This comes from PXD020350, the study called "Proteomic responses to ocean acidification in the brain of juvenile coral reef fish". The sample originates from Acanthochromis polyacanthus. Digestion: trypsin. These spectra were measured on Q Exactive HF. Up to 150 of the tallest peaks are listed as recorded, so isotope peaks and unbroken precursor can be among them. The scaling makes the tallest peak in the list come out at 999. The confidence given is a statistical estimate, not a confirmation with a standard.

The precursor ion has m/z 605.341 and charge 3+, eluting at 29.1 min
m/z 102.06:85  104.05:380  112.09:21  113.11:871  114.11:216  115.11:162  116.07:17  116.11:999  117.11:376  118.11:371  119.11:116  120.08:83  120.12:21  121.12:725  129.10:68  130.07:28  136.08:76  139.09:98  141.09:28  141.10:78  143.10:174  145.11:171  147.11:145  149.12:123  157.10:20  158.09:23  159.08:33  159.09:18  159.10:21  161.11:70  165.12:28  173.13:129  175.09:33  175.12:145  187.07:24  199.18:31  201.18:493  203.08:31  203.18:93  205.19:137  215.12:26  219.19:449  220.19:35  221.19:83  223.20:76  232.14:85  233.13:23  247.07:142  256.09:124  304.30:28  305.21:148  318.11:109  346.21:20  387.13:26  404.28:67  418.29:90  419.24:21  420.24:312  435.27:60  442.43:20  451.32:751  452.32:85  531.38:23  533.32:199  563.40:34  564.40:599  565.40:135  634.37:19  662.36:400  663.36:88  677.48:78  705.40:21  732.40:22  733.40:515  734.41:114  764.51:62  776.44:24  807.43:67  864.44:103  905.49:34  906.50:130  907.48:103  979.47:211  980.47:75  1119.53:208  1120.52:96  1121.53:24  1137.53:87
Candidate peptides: {"(itraq8)-DIEAMDASILK(itraq8)": "near certain, 99%"}
PTMs: an iTRAQ 8-plex tag on the N-terminus and an iTRAQ 8-plex tag on K11
Elemental formula: C65[13C]14H136N18[15N]2O25S
Monoisotopic mass: 1813.0117 Da
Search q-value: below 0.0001
Order not shown by the fragments: none
Interpreted peaks: 102.06 imm. E, 104.05 imm. M, 113.11 reporter ion, 114.11 reporter ion, 115.11 reporter ion, 116.11 reporter ion, 117.11 reporter ion, 118.11 reporter ion, 119.11 reporter ion, 120.12 reporter ion, 121.12 reporter ion, 159.08 int AS, 175.09 int AM-CO, 187.07 int DA, 203.08 int AM, 247.07 int MD, 305.21 whole tag, 318.11 int AMD, 420.24 b1, 451.32 y1, 452.32 y1 isotope, 533.32 b2, 564.40 y2, 565.40 y2 isotope, 634.37 a3, 662.36 b3, 663.36 b3 isotope, 677.48 y3, 705.40 a4, 733.40 b4, 734.41 b4 isotope, 764.51 y4, 864.44 b5, 979.47 b6, 980.47 b6 isotope, 1119.53 b8-H2O, 1120.52 b8-H2O isotope, 1121.53 b8-H2O 2nd isotope, 1137.53 b8